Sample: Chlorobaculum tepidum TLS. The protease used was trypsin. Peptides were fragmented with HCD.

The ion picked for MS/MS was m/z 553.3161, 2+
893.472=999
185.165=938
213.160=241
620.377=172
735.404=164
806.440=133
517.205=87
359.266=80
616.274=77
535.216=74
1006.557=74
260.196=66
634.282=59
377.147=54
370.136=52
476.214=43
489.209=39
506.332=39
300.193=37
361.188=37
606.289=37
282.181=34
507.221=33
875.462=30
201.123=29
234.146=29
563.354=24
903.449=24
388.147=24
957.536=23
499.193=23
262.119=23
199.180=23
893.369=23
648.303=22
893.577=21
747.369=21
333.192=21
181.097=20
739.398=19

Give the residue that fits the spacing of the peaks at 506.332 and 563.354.
With a residue mass of 57.021, glycine (G) matches the gap of 57.022.

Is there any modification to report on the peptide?
None.

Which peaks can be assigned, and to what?
893.472 [y(9)], 185.165 [a(2)], 213.160 [b(2)], 620.377 [y(6)], 735.404 [y(7)], 806.440 [y(8)], 359.266 [y(3)], 1006.557 [y(10)], 260.196 [y(2)], 377.147 [int. DGGF], 506.332 [y(4)], 300.193 [b(3)], 361.188 [int. GGFV], 282.181 [y(5)++], 875.462 [y(9)-H2O], 201.123 [int. IS], 563.354 [y(5)], 262.119 [int. GGF], 747.369 [b(8)]

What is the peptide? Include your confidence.
VISADGGFVLK
P(correct): 99%

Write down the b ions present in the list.
b2, b3 and b8.

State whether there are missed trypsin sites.
Count: 0.